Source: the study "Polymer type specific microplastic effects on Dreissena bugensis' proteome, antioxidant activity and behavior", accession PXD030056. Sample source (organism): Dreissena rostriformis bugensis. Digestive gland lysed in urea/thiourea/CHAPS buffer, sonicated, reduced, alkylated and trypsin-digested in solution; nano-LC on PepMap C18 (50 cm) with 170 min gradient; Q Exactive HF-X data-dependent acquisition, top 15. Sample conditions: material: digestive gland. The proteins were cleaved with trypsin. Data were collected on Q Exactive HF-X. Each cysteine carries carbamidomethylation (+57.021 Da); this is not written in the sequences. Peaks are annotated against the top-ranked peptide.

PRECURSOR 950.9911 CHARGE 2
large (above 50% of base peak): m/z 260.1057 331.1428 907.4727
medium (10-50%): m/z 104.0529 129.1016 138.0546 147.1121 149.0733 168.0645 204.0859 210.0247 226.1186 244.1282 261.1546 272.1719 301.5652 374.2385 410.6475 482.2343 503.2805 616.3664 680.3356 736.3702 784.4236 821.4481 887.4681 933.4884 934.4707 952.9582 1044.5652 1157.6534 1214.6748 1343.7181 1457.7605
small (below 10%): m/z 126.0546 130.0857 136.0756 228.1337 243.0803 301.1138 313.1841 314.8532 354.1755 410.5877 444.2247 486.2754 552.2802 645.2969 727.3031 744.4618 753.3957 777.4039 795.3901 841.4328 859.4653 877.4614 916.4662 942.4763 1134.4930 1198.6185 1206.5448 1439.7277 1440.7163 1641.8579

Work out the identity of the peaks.
104.0529 -> imm M, 129.1016 -> y1-H2O, 130.0857 -> y1-NH3, 147.1121 -> y1, 228.1337 -> internal-LN, 243.0803 -> b2-NH3, 244.1282 -> y2-NH3, 260.1057 -> b2, 261.1546 -> y2, 301.1138 -> internal-NEG, 313.1841 -> internal-QAL, 331.1428 -> b3, 374.2385 -> y3, 444.2247 -> b4, 503.2805 -> y4, 616.3664 -> y5, 727.3031 -> b7-NH3, 744.4618 -> y6, 777.4039 -> y14-NH3++, 821.4481 -> y15++, 942.4763 -> precursor-NH3++, 1044.5652 -> y9, 1157.6534 -> y10, 1214.6748 -> y11, 1343.7181 -> y12, 1439.7277 -> y13-H2O, 1440.7163 -> y13-NH3, 1457.7605 -> y13, 1641.8579 -> y15

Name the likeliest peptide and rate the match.
MQALNEGLGQDKIELNK [firm]